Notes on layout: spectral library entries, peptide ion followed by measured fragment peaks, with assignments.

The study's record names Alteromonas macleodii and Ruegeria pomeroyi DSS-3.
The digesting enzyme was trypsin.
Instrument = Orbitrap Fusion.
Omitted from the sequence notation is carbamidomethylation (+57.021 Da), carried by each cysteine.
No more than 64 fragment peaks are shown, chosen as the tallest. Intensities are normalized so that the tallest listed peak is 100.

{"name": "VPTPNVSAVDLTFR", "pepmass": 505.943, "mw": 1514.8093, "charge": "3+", "peak_list": [[157.133, 4], [158.092, 8, "y1-NH3"], [159.076, 4, "int. SA"], [169.097, 5, "int. VS-H2O"], [169.134, 5, "a2"], [171.113, 6, "int. AV"], [175.119, 36, "y1"], [187.107, 18, "int. VS"], [197.128, 7, "b2"], [199.107, 6, "int. PT"], [201.123, 19, "int. DL-CO"], [212.103, 20, "int. PN"], [215.102, 13, "int. VD"], [215.138, 5, "int. LT"], [221.128, 8, "int. TF-CO"], [228.650, 4], [229.118, 5, "int. DL"], [246.156, 6], [249.123, 5, "int. TF"], [263.102, 7], [274.186, 6], [283.176, 4], [286.138, 4, "int. AVD"], [298.175, 6, "b3"], [299.171, 4], [305.160, 11, "y2-NH3"], [311.171, 22, "int. PNV"], [322.186, 17, "y2"], [330.670, 5], [339.184, 20], [359.240, 4], [380.192, 6], [398.201, 5, "int. PNVS"], [403.230, 8], [406.207, 7, "y3-NH3"], [410.197, 5], [423.234, 58, "y3"], [451.230, 4], [456.293, 20], [469.241, 6, "int. PNVSA"], [491.261, 4, "b5-H2O"], [509.271, 35, "b5"], [517.310, 7], [518.310, 7, "y4-H2O"], [536.319, 54, "y4"], [568.303, 6], [580.346, 6, "a6"], [585.333, 10], [608.337, 14, "b6"], [633.330, 8, "y5-H2O"], [648.348, 6], [649.338, 6], [651.345, 100, "y5"], [667.338, 6], [677.361, 17, "b7-H2O"], [695.370, 8, "b7"], [698.417, 15], [738.413, 7, "a8"], [748.399, 13, "b8-H2O"], [750.410, 20, "y6"], [766.409, 26, "b8"], [821.450, 12, "y7"], [908.486, 7, "y8"], [980.500, 9, "b10"]]}
Estimated confidence: 0.99

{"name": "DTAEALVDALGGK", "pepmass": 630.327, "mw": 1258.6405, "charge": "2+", "peak_list": [[153.066, 3], [155.081, 6, "int. TA-H2O"], [157.133, 5, "int. AL-CO"], [171.076, 6], [173.056, 4], [173.092, 25, "int. TA"], [183.076, 3, "int. AE-H2O"], [185.128, 7, "int. AL"], [185.164, 3, "int. LV-CO"], [186.123, 3, "y2-H2O"], [189.087, 41, "a2"], [199.071, 100, "b2-H2O"], [201.087, 48, "int. AE"], [204.134, 13, "y2"], [213.159, 3, "int. LV"], [215.102, 5, "int. VD"], [217.081, 34, "b2"], [225.086, 5], [242.113, 11], [244.092, 4], [261.155, 58, "y3"], [270.108, 82, "b3-H2O"], [272.123, 32, "int. AEA"], [286.103, 5], [286.139, 10, "int. VDA"], [288.118, 20, "b3"], [296.160, 3, "int. EAL-H2O"], [300.155, 6, "int. DAL"], [302.133, 6, "int. TAE"], [314.170, 4, "int. EAL"], [316.113, 3], [328.186, 7, "int. LVD"], [341.146, 3], [357.139, 3], [357.176, 4, "int. DALG"], [371.191, 6], [373.172, 4, "int. TAEA"], [374.239, 32, "y4"], [385.206, 5, "int. AEAL"], [389.166, 5, "a4"], [399.150, 11, "b4-H2O"], [399.223, 11, "int. ALVD"], [413.239, 4, "int. EALV"], [417.161, 18, "b4"], [445.276, 37, "y5"], [452.177, 3], [470.188, 11, "b5-H2O"], [470.260, 9], [484.268, 4], [488.198, 17, "b5"], [500.232, 3], [510.254, 3], [542.297, 3, "y6-H2O"], [560.303, 54, "y6"], [581.289, 3], [583.265, 3, "b6-H2O"], [599.302, 5], [601.280, 5, "b6"], [659.371, 72, "y7"], [772.455, 60, "y8"], [843.491, 72, "y9"], [954.524, 8, "y10-H2O"], [972.534, 34, "y10"], [1043.571, 23, "y11"]]}
Estimated confidence: 0.99

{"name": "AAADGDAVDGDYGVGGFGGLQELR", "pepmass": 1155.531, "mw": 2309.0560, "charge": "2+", "peak_list": [[169.098, 5], [175.119, 21, "y1"], [187.071, 4, "int. AD"], [214.119, 5, "b3"], [244.093, 7, "int. ADG"], [258.109, 4, "int. QE"], [269.123, 3], [273.417, 3], [278.272, 4], [288.082, 14, "int. DGD"], [288.203, 20, "y2"], [297.122, 4], [329.147, 12, "b4"], [341.106, 5], [359.119, 28, "int. ADGD"], [385.136, 4], [400.183, 4], [412.148, 13], [417.245, 6, "y3"], [430.157, 13], [455.189, 4], [458.191, 7], [483.184, 15, "b6-H2O"], [484.197, 4], [501.193, 18, "b6"], [529.226, 7], [545.303, 15, "y4"], [554.225, 7, "b7-H2O"], [572.231, 19, "b7"], [573.226, 4], [600.261, 6], [626.280, 6], [643.308, 4, "a8"], [658.392, 5, "y5"], [671.295, 6, "b8"], [715.411, 7, "y6"], [772.431, 34, "y7"], [919.498, 7, "y8"], [976.529, 21, "y9"], [977.518, 5], [1016.521, 6, "y10-NH3"], [1033.542, 100, "y10"], [1132.616, 15, "y11"], [1189.629, 58, "y12"], [1352.695, 46, "y13"], [1467.722, 15, "y14"], [1524.742, 58, "y15"], [1617.806, 7], [1639.767, 77, "y16"], [1738.823, 25], [1809.886, 7, "y18"]]}
Estimated confidence: 0.99

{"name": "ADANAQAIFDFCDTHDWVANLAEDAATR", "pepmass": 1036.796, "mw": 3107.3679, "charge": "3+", "peak_list": [[158.092, 12, "y1-NH3"], [159.092, 100, "immonium W"], [175.119, 57, "y1"], [186.087, 19], [187.071, 13, "b2"], [212.103, 10], [258.109, 15, "b3"], [258.145, 15], [262.150, 42], [283.140, 13], [284.124, 76], [285.085, 10], [286.139, 45], [355.160, 16], [355.197, 13], [359.204, 18], [372.151, 17, "b4"], [375.233, 14], [383.194, 11], [418.242, 45, "y4"], [443.189, 35, "b5"], [472.214, 15], [474.270, 10], [497.223, 11], [503.293, 16], [511.245, 10], [552.282, 10], [554.220, 11, "b6-NH3"], [658.279, 10], [662.315, 11, "y6"], [689.373, 31], [733.349, 14, "y7"], [791.356, 11], [817.431, 29], [819.385, 18], [906.369, 13], [934.404, 33], [946.467, 44], [960.475, 16, "y9"], [1017.514, 88], [1019.497, 48], [1031.512, 48, "y10"], [1047.481, 49], [1130.588, 30, "y11"], [1131.565, 18], [1177.506, 34, "y20²⁺"], [1225.557, 32], [1230.616, 34], [1233.589, 48], [1234.566, 54], [1235.050, 15], [1261.076, 17], [1270.066, 28], [1316.656, 17, "y12"], [1318.607, 41], [1325.595, 31], [1360.670, 16], [1396.647, 51], [1411.636, 18], [1431.695, 36, "y13"], [1432.680, 30], [1490.717, 31], [1717.853, 15], [1779.815, 16]]}
Estimated confidence: 0.99

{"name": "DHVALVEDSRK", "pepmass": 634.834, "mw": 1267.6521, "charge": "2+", "peak_list": [[166.061, 2], [175.119, 4], [209.139, 2, "int. HV-CO"], [225.098, 13, "a2"], [235.082, 4, "b2-H2O"], [236.066, 11], [237.134, 3, "int. HV"], [253.093, 100, "b2"], [262.151, 8], [334.150, 4, "b3-H2O"], [336.165, 3], [352.161, 42, "b3"], [373.220, 2, "y3-NH3"], [390.246, 27, "y3"], [423.198, 22, "b4"], [505.270, 3, "y4"], [536.284, 12, "b5"], [561.779, 3, "b10²⁺"], [577.319, 3, "y10²⁺"], [577.820, 4], [733.383, 16, "y6"], [771.386, 3], [789.405, 10], [846.469, 13, "y7"], [917.326, 3], [917.505, 48, "y8"], [919.522, 3], [1016.572, 27, "y9"]]}
Estimated confidence: 0.99